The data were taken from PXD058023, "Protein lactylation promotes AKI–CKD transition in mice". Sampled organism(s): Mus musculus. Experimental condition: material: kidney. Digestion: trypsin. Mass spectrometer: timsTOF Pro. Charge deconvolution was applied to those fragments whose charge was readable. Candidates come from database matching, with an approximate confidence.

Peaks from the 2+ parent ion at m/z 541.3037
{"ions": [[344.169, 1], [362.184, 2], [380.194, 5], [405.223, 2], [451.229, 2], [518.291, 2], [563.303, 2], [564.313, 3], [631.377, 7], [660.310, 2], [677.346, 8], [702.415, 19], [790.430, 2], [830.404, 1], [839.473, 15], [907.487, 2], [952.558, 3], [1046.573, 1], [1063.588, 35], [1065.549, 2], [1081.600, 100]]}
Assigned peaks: 518.291 -> y3 +K[hydroxyisobutyryl]ER; 631.377 -> y4 +I; 702.415 -> y5 +A; 839.473 -> y6 +H; 952.558 -> y7 +L; 380.194 -> b3 +ELH; 451.229 -> b4 +A; 564.313 -> b5 +I; 907.487 -> b7 +K[hydroxyisobutyryl]E; 362.184 -> b3-H2O; 1081.600 -> parent
Best candidate: ELHAIK[hydroxyisobutyryl]ER
ID confidence: highly likely
Modified residues: hydroxyisobutyrylation on K6 | Calculated mass: 1080.5928 Da | Explained intensity: 74% | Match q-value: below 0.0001 | Protein match: Probable ATP-dependent RNA helicase DDX23 (Ddx23, D3Z0M9) | Position in protein: 245-252 | Precursor neutral mass: 1080.593 Da